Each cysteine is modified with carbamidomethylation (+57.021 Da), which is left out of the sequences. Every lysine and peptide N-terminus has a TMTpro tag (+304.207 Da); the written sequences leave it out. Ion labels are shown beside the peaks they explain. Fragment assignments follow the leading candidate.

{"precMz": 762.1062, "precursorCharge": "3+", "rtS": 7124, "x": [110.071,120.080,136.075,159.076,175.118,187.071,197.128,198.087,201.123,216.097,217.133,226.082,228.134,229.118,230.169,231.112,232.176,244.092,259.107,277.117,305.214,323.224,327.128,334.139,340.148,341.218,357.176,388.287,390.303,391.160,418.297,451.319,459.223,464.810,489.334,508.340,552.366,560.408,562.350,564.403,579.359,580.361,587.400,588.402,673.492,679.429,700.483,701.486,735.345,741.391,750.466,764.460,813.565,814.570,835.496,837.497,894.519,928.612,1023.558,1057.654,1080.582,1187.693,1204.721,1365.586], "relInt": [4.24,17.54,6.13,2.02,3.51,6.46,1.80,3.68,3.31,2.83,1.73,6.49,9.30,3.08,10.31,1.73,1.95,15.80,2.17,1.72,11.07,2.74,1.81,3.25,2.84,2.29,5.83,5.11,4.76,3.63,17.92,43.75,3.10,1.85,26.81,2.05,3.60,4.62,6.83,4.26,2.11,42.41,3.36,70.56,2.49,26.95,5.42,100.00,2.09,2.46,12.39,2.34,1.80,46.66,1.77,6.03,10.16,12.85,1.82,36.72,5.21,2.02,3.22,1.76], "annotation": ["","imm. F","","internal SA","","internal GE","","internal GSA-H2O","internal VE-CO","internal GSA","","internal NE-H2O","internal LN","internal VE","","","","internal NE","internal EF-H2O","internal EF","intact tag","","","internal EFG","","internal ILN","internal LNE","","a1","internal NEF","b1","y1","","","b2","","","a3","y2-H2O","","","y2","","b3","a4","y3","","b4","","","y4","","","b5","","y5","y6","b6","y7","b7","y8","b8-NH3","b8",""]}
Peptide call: IAVILNEFGEGSAVEK, probability 99%
PTMs: only the fixed ones
Chemical formula: C91[13C]14H172N20[15N]4O31
Calculated monoisotopic mass: 2283.2971 Da
Error: -0.2 ppm
Intensity explained: 88%
Cleavages seen: 15 of 15
Protein match: Zinc-regulated GTPase metalloprotein activator 1 (Zng1, Q8VEH6)
Location: 69-84
Organism: Mus musculus

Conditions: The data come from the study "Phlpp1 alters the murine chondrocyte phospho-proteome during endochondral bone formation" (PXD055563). The sample was sourced from Mus musculus. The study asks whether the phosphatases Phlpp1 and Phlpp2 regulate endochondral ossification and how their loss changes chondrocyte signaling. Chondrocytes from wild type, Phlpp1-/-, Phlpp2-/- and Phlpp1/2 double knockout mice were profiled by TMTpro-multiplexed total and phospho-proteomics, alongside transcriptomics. Experimental condition: material: chondrocytes; extract: total protein (unenriched); fraction: 11. Enzymatic digestion was performed using trypsin. These spectra were measured on Orbitrap Fusion Lumos.